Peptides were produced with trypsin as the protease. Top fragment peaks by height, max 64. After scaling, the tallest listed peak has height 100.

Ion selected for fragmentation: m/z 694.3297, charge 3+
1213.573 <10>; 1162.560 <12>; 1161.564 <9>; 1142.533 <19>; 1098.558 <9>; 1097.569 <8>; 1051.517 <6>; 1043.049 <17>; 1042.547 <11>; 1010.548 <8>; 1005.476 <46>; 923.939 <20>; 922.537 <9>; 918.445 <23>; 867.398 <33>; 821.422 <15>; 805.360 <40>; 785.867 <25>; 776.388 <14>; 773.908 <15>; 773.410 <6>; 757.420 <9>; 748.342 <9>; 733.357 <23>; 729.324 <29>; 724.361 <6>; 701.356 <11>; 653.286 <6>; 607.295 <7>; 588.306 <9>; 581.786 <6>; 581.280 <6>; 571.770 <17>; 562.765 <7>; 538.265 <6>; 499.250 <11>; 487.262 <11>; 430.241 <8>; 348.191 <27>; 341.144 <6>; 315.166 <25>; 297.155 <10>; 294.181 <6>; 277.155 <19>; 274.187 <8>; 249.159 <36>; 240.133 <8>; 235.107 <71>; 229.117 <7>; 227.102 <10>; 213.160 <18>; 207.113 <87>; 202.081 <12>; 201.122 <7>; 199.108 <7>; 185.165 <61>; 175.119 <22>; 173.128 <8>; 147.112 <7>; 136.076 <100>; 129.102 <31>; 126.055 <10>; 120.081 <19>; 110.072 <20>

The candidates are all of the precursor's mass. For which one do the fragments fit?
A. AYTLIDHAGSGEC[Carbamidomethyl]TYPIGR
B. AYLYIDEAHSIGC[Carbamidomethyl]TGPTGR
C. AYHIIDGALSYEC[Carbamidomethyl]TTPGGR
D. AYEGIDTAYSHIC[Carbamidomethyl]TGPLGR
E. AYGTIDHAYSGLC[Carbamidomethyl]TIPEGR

B

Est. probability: 0.99
Labelled peaks: 175.119: y1, 430.241: y4, 487.262: y5, 588.306: y6, 748.342: y7, 805.360: y8, 918.445: y9, 1005.476: y10, 1142.533: y11, 571.770: y11(2+), 1213.573: y12, 607.295: y12(2+), 729.324: y14(2+), 785.867: y15(2+), 867.398: y16(2+), 923.939: y17(2+), 235.107: b2, 348.191: b3, 562.765: y11-H2O(2+), 207.113: a2, 173.128: int(SI-CO), 199.108: int(PT), 201.122: int(SI), 229.117: int(ID), 249.159: int(YL-CO), 277.155: int(YL), 110.072: Imm-H, 136.076: Imm-Y